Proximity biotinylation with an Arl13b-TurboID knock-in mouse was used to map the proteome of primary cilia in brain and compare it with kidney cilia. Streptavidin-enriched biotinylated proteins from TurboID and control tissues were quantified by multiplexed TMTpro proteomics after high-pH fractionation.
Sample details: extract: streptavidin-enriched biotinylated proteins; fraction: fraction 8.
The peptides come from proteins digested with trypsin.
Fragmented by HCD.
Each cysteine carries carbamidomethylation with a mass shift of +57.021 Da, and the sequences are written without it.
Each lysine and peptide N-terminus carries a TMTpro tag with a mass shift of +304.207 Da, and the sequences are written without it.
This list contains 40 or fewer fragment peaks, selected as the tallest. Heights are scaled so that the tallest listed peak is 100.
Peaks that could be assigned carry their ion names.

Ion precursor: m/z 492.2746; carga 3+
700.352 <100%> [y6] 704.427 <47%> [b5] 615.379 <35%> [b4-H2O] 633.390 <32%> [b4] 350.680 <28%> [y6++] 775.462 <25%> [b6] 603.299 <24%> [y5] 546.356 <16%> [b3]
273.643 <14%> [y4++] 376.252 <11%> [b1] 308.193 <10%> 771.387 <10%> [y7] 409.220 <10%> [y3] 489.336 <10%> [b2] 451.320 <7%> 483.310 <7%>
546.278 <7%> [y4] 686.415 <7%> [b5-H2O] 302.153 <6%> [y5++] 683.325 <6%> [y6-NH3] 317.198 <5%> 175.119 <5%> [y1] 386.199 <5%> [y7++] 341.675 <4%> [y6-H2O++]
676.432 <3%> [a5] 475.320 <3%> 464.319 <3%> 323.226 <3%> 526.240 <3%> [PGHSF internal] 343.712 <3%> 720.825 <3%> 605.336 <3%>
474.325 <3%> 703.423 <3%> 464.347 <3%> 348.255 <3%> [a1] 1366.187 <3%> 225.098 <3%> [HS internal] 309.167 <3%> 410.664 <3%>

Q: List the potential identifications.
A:
#1 AIGSAAPGHSFR [99%]

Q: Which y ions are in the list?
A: y1, y3, y4, y5, y6 and y7.

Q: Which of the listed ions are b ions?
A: b1, b2, b3, b4, b5 and b6.